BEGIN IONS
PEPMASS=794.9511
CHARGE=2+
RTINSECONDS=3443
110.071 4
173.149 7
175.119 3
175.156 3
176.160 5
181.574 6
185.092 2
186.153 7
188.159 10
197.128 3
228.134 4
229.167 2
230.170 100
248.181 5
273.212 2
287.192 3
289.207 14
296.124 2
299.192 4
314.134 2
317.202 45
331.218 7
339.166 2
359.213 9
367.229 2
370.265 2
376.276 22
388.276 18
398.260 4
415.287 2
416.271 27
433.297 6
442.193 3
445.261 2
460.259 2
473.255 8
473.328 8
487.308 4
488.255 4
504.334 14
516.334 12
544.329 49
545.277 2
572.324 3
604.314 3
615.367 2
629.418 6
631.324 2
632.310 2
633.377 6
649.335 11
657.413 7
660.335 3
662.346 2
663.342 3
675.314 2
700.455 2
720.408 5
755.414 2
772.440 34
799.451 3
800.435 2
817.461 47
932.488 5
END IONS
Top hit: [+229.1629]-SVQIDPSEQK[+229.1629]
Certainty: secure
Elemental formula: C63[13C]8H119N15[15N]2O23; Theoretical neutral mass: 1587.8874 Da; Error: +0.2 ppm; Intensity explained: 74%; Cleavages seen: 9 of 9; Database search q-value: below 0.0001; Organism: Mus musculus; Observed mass: 1587.888 Da
Annotation: 376.276 y1 +K[+229.1629] | 504.334 y2 +Q | 633.377 y3 +E | 720.408 y4 +S | 817.461 y5 +P | 932.488 y6 +D | 317.202 b1 +[+229.1629]-S | 416.271 b2 +V | 544.329 b3 +Q | 657.413 b4 +I | 772.440 b5 +D | 487.308 y2-NH3 | 615.367 y3-H2O | 799.451 y5-H2O | 800.435 y5-NH3 | 398.260 b2-H2O | 755.414 b5-NH3 | 289.207 a1 | 388.276 a2 | 516.334 a3 | 629.418 a4 | 185.092 internal-PS | 228.134 internal-VQ | 296.124 internal-PSE-H2O | 314.134 internal-PSE | 442.193 internal-PSEQ | 230.170 intact tag

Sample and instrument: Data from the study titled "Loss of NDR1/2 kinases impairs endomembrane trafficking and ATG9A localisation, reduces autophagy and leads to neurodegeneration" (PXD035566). The sample analysed here came from Mus musculus. The proteins had been digested by trypsin. The mass spectrometer used was Orbitrap Eclipse, with HCD as the fragmentation method.